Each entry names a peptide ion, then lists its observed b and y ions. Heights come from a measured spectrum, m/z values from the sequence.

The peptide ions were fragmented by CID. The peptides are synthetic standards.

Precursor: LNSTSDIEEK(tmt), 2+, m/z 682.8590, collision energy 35
228.134 4 b2
315.166 3 b3
376.276 29 y1
416.214 2 b4
475.256 1 y6^2
503.246 3 b5
505.318 44 y2
525.779 2 y7^2
569.295 16 y8^2
618.273 14 b6
626.317 10 y9^2
634.361 100 y3
731.357 12 b7
747.445 28 y4
860.400 7 b8
862.472 25 y5
949.504 27 y6
989.442 7 b9
1050.552 11 y7
1137.584 13 y8

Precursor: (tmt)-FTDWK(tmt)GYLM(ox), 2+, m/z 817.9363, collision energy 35
377.239 6 b1
478.286 3 b2
521.783 1 y6^2
568.829 15 b5^2
593.313 77 b3
597.340 8 b6^2
678.871 42 b7^2
735.413 100 b8^2
779.393 4 b4
856.480 2 y5
1042.559 42 y6
1136.651 2 b5
1157.586 3 y7
1193.672 1 b6
1258.634 5 y8
1356.735 2 b7
1469.819 1 b8

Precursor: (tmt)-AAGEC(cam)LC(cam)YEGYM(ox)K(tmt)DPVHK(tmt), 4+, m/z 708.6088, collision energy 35
257.171 27 y2^2
301.207 4 b1
355.232 35 y4^2
372.244 8 b2
376.276 35 y1
429.266 8 b3
513.335 54 y2
516.958 27 y9^3
558.308 31 b4
559.973 12 y10^3
591.374 15 y6^2
612.403 8 y3
614.327 15 y11^3
664.892 19 y7^2
667.671 15 y12^3
709.456 4 y4
718.339 31 b5
746.423 8 y8^2
758.709 4 y14^3
774.934 62 y9^2
819.386 12 b17^3
820.730 4 y16^3
824.483 8 y5
831.423 46 b6
839.455 42 y10^2
844.409 8 y17^3
920.987 42 y11^2
991.454 31 b7
1001.002 23 y12^2
1004.473 4 b13^2
1061.986 100 b14^2
1154.517 8 b8
1160.047 12 b16^2
1283.560 8 b9

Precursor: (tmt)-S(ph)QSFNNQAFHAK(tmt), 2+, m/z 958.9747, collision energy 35
376.276 38 y1
397.169 9 b1
447.313 26 y2
465.772 1 y6^2
579.815 2 y8^2
584.372 31 y3
612.259 4 b3
653.349 2 y9^2
696.865 4 y10^2
731.440 27 y4
735.822 4 b10^2
759.328 4 b4
760.894 4 y11^2
771.340 100 b11^2
802.477 28 y5
873.371 22 b5
930.536 17 y6
987.413 8 b6
1044.579 17 y7
1115.472 11 b7
1158.622 17 y8
1186.509 12 b8
1305.690 13 y9
1333.578 12 b9
1392.722 10 y10
1470.636 9 b10
1520.781 9 y11
1541.674 11 b11

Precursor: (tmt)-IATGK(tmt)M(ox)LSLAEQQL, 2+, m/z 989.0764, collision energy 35
343.254 3 b1
414.291 7 b2
515.339 3 b3
638.889 10 b8^2
695.431 14 b9^2
730.949 24 b10^2
795.470 41 b11^2
859.500 59 b12^2
901.499 10 y8
923.529 100 b13^2
929.618 10 b5
1076.654 3 b6
1189.738 10 b7
1276.770 7 b8
1389.854 7 b9
1460.891 7 b10
1462.814 3 y11
1563.861 3 y12
1589.934 7 b11
1634.898 7 y13

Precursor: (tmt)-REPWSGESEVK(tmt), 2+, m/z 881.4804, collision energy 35
376.276 44 y1
386.271 31 b1
475.344 37 y2
515.314 24 b2
536.275 3 b7^2
579.791 7 b8^2
604.387 10 y3
612.367 4 b3
644.312 12 b9^2
688.848 1 y10^2
691.419 76 y4
693.846 1 b10^2
798.446 13 b4
820.461 6 y5
942.500 9 b6
964.515 18 y7
1071.542 54 b7
1150.594 7 y8
1158.574 7 b8
1247.647 100 y9
1287.617 56 b9
1376.690 31 y10
1386.685 41 b10

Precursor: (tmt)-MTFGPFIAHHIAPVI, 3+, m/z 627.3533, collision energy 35
328.223 8 y3
399.260 2 y4
485.795 3 y9^2
512.344 1 y5
607.856 1 y11^2
609.327 7 b3
616.328 1 b9^2
666.348 2 b4
684.858 8 b10^2
741.400 16 b11^2
776.918 100 b12^2
786.462 1 y7
825.445 1 b13^2
857.499 1 y8
874.979 15 b14^2
910.469 2 b6

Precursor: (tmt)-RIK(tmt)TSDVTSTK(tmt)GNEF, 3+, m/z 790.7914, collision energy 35
386.271 2 b1
428.810 1 b3^2
522.850 2 b5^2
580.364 100 b6^2
629.898 9 b7^2
680.422 6 b8^2
723.938 6 b9^2
757.880 3 y12^2
774.461 4 b10^2
823.451 3 y5
924.499 4 y6
936.509 2 y13^2
953.090 2 b11^2
981.601 2 b12^2
993.051 4 y14^2
1011.531 9 y7
1038.623 2 b13^2
1112.578 7 y8
1159.720 4 b6
1211.647 27 y9
1258.788 2 b7

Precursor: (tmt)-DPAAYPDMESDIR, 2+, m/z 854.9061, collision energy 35
288.203 58 y2
345.197 60 b1
375.676 1 y6^2
403.230 2 y3
442.250 3 b2
490.262 10 y4
513.287 11 b3
584.324 33 b4
619.305 1 y5
682.811 2 y12^2
747.387 58 b5
750.345 77 y6
865.372 2 y7
959.467 61 b7
962.425 40 y8
1090.508 4 b8
1125.488 17 y9
1196.525 9 y10
1219.550 15 b9
1267.562 2 y11
1306.582 2 b10
1364.615 100 y12
1421.609 93 b11
1534.693 5 b12

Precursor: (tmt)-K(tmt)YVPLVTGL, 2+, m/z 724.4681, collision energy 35
290.171 2 y3
389.239 1 y4
473.810 6 b4^2
530.352 70 b5^2
579.886 100 b6^2
587.428 4 b1
599.376 15 y6
630.410 72 b7^2
658.921 29 b8^2
750.491 7 b2
849.560 41 b3
1059.697 10 b5
1158.765 13 b6

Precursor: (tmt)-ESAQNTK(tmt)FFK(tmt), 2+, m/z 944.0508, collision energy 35
359.213 14 b1
376.276 32 y1
446.245 14 b2
517.282 10 b3
523.344 23 y2
564.863 5 y5^2
609.348 7 b7^2
621.884 4 y6^2
645.341 18 b4
670.413 35 y3
682.882 12 b8^2
685.913 7 y7^2
721.432 7 y8^2
756.417 24 b9^2
759.383 15 b5
764.948 100 y9^2
860.431 13 b6
1027.670 21 y4
1128.718 13 y5
1217.689 28 b7
1242.761 22 y6
1364.757 24 b8
1370.820 16 y7
1441.857 12 y8
1511.826 28 b9
1528.889 24 y9